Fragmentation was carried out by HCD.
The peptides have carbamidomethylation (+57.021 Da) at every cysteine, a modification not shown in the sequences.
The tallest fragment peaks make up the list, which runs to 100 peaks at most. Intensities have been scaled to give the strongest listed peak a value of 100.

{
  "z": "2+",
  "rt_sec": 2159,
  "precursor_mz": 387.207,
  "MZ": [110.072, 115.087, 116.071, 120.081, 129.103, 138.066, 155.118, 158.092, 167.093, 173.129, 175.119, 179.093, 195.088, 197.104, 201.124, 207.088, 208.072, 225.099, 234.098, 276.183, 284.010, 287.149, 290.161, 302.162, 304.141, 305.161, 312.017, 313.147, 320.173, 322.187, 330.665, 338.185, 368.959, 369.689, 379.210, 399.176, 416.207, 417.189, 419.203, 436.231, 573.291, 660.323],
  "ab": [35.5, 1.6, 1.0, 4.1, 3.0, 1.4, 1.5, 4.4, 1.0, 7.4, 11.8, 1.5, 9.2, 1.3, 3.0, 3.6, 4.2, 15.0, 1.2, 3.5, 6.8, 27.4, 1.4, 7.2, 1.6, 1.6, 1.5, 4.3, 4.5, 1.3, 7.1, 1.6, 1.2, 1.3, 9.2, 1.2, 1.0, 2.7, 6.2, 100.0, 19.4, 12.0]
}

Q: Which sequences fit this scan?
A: LSHGGFR
Probability: 99%
Could also be: n/a

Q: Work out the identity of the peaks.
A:
* 110.07 = imm(H)
* 120.08 = imm(F)
* 158.09 = y1-NH3
* 167.09 = HG-CO internal
* 173.13 = a2
* 175.12 = y1
* 195.09 = HG internal
* 197.10 = SH-CO internal
* 201.12 = b2
* 207.09 = SH-H2O internal
* 225.10 = SH internal
* 287.15 = y5++
* 305.16 = y2-NH3
* 320.17 = b3-H2O
* 322.19 = y2
* 330.67 = y6++
* 338.19 = b3
* 379.21 = y3
* 399.18 = HGGF internal
* 419.20 = y4-NH3
* 436.23 = y4
* 573.29 = y5
* 660.32 = y6

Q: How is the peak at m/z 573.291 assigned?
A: m/z 573.291: y5, the last 5 residues (HGGFR), charge 1+.